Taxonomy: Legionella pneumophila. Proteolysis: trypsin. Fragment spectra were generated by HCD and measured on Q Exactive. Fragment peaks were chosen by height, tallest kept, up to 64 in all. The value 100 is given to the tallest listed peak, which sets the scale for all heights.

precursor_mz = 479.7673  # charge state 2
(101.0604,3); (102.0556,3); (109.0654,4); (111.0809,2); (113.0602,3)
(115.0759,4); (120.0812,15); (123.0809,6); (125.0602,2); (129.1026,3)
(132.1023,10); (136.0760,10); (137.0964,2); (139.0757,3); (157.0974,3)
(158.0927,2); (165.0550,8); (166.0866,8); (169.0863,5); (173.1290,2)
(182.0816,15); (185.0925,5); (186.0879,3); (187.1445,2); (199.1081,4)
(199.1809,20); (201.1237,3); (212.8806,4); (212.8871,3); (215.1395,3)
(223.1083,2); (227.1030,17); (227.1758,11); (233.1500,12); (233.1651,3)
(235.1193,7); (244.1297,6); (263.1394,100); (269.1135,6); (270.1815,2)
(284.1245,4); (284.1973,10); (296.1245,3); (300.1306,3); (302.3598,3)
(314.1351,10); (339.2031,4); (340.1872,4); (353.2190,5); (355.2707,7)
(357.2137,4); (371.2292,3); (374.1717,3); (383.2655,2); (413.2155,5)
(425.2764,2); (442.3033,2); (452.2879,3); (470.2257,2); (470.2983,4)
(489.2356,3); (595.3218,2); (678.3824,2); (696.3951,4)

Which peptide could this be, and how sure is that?
LLGVSPEPF, probability 99%

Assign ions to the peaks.
102.06	immonium E
120.08	immonium F
129.10	int GV-CO
157.10	int GV
166.09	y1
185.09	int SP
199.11	int PE-CO
199.18	a2
227.10	int PE
227.18	b2
244.13	int GVS
263.14	y2
270.18	int LGV
284.20	b3
296.12	int SPE-H2O
314.14	int SPE
355.27	a4
357.21	int LGVS
374.17	y3-H2O
383.27	b4
442.30	a5
452.29	b5-H2O
470.30	b5
489.24	y4
678.38	b7-H2O
696.40	b7

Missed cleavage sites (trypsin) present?
There are none.